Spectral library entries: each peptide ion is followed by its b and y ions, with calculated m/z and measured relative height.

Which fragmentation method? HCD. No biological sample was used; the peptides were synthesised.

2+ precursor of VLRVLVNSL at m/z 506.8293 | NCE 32
Masse 132.102, Int. 28 = y(1)
Masse 213.160, Int. 10 = b(2)
Masse 219.134, Int. 40 = y(2)
Masse 291.210, Int. 5 = b(5)^2
Masse 333.177, Int. 4 = y(3)
Masse 340.745, Int. 3 = b(6)^2
Masse 369.261, Int. 15 = b(3)
Masse 397.766, Int. 4 = b(7)^2
Masse 441.282, Int. 6 = b(8)^2
Masse 468.329, Int. 12 = b(4)
Masse 581.413, Int. 77 = b(5)
Masse 680.482, Int. 100 = b(6)
Masse 794.525, Int. 98 = b(7)
Masse 800.499, Int. 11 = y(7)
Masse 881.557, Int. 32 = b(8)

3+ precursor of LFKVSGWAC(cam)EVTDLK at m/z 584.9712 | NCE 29
Masse 147.113, Int. 30 = y(1)
Masse 260.197, Int. 72 = y(2)
Masse 261.160, Int. 20 = b(2)
Masse 375.224, Int. 17 = y(3)
Masse 389.255, Int. 5 = b(3)
Masse 409.732, Int. 13 = b(7)^2
Masse 432.710, Int. 39 = y(7)^2
Masse 445.250, Int. 16 = b(8)^2
Masse 468.229, Int. 10 = y(8)^2
Masse 476.271, Int. 57 = y(4)
Masse 488.323, Int. 14 = b(4)
Masse 525.266, Int. 4 = b(9)^2
Masse 561.268, Int. 2 = y(9)^2
Masse 575.340, Int. 84 = y(5)
Masse 589.787, Int. 3 = b(10)^2
Masse 632.377, Int. 11 = b(6)
Masse 704.383, Int. 94 = y(6)
Masse 818.456, Int. 35 = b(7)
Masse 820.411, Int. 22 = y(14)^2
Masse 864.413, Int. 100 = y(7)
Masse 889.493, Int. 32 = b(8)
Masse 935.450, Int. 40 = y(8)
Masse 1049.524, Int. 4 = b(9)
Masse 1178.551, Int. 6 = y(10)
Masse 1265.583, Int. 4 = y(11)
Masse 1364.651, Int. 2 = y(12)

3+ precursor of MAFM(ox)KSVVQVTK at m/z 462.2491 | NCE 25
Masse 147.113, Int. 9 = y(1)
Masse 203.085, Int. 21 = b(2)
Masse 248.160, Int. 10 = y(2)
Masse 287.682, Int. 4 = y(5)^2
Masse 347.229, Int. 7 = y(3)
Masse 350.153, Int. 2 = b(3)
Masse 356.661, Int. 2 = b(6)^2
Masse 406.196, Int. 2 = b(7)^2
Masse 444.779, Int. 4 = y(8)^2
Masse 475.287, Int. 12 = y(4)
Masse 497.189, Int. 2 = b(4)
Masse 518.297, Int. 17 = y(9)^2
Masse 519.759, Int. 1 = b(9)^2
Masse 574.356, Int. 22 = y(5)
Masse 591.831, Int. 76 = y(10)^2
Masse 625.284, Int. 1 = b(5)
Masse 627.350, Int. 100 = y(11)^2
Masse 673.424, Int. 6 = y(6)
Masse 712.316, Int. 3 = b(6)
Masse 760.456, Int. 11 = y(7)
Masse 811.384, Int. 3 = b(7)
Masse 888.551, Int. 8 = y(8)